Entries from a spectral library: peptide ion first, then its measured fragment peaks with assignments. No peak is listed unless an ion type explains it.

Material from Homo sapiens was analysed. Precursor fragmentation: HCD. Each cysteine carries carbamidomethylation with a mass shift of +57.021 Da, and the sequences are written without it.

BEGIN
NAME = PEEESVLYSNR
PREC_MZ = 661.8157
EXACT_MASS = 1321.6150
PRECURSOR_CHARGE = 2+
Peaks
(1225.571, 38) <y10>
(1207.565, 5) <y10-H2O>
(1096.528, 77) <y9>
(1078.518, 6) <y9-H2O>
(967.485, 38) <y8>
(949.479, 3) <y8-H2O>
(838.442, 48) <y7>
(784.373, 5) <b7>
(766.361, 2) <b7-H2O>
(756.377, 2) <a7>
(751.410, 25) <y6>
(671.288, 8) <b6>
(653.278, 6) <b6-H2O>
(652.810, 21) <precursor-H2O++>
(652.342, 60) <y5>
(643.293, 4) <a6>
(572.220, 13) <b5>
(554.210, 8) <b5-H2O>
(539.258, 45) <y4>
(522.228, 2) <y4-NH3>
(485.188, 33) <b4>
(457.194, 7) <a4>
(388.135, 3) <internal EEE>
(376.194, 27) <y3>
(365.146, 3) <internal YSN>
(359.168, 2) <y3-NH3>
(356.145, 47) <b3>
(347.135, 5) <internal YSN-H2O>
(346.124, 2) <internal EES>
(338.135, 2) <b3-H2O>
(328.150, 5) <a3>
(328.114, 3) <internal EES-H2O>
(289.162, 5) <y2>
(272.136, 2) <y2-NH3>
(259.093, 9) <internal EE>
(241.082, 7) <internal EE-H2O>
(231.098, 3) <internal EE-CO>
(227.103, 100) <b2>
(199.108, 72) <a2>
(175.119, 7) <y1>
(102.055, 8) <immonium E>
END
Match confidence: high

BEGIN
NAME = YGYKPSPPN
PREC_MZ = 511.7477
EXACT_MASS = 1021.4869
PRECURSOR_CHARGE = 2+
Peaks
(859.430, 7) <y8>
(842.417, 4) <y8-NH3>
(802.414, 13) <y7>
(793.391, 15) <b7>
(775.378, 7) <b7-H2O>
(696.332, 33) <b6>
(679.317, 4) <b6-NH3>
(678.327, 5) <b6-H2O>
(639.349, 8) <y6>
(609.314, 4) <b5>
(384.156, 14) <b3>
(327.166, 63) <y3>
(310.139, 4) <y3-NH3>
(309.156, 6) <y3-H2O>
(292.166, 6) <internal YK>
(230.113, 54) <y2>
(221.091, 22) <b2>
(213.088, 5) <y2-NH3>
(212.103, 19) <y2-H2O>
(193.096, 5) <a2>
(185.092, 3) <internal PS>
(167.081, 3) <internal PS-H2O>
(157.097, 5) <internal PS-CO>
(136.076, 100) <immonium Y>
(133.061, 3) <y1>
END
Match confidence: fairly high